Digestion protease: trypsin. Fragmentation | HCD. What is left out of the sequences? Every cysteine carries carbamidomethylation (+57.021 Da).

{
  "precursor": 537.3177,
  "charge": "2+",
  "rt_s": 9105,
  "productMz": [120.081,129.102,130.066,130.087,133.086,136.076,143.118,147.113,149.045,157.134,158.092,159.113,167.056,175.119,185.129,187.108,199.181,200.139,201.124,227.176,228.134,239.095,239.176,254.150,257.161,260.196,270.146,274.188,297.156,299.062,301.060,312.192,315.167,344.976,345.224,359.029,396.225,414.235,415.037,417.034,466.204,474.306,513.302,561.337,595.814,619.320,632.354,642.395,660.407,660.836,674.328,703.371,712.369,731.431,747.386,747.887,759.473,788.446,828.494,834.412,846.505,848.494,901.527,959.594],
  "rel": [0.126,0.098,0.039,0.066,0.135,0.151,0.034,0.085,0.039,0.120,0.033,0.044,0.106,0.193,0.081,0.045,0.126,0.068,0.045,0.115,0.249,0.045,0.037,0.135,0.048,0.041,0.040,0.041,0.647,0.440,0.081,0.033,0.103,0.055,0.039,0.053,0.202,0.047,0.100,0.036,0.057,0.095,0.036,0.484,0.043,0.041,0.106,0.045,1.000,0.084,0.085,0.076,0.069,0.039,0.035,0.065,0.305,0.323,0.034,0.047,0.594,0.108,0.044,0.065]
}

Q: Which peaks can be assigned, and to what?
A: 175.119 -> y1; 274.188 -> y2; 474.306 -> y4; 561.337 -> y5; 660.407 -> y6; 759.473 -> y7; 846.505 -> y8; 959.594 -> y9; 228.134 -> b2; 315.167 -> b3; 414.235 -> b4; 513.302 -> b5; 158.092 -> y1-NH3; 257.161 -> y2-NH3; 642.395 -> y6-H2O; 828.494 -> y8-H2O; 297.156 -> b3-H2O; 396.225 -> b4-H2O; 200.139 -> a2; 159.113 -> int. SV-CO; 187.108 -> int. SV; 201.124 -> int. LS

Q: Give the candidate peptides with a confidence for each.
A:
1) [Carbamyl]-ALSVVSTVVR 99%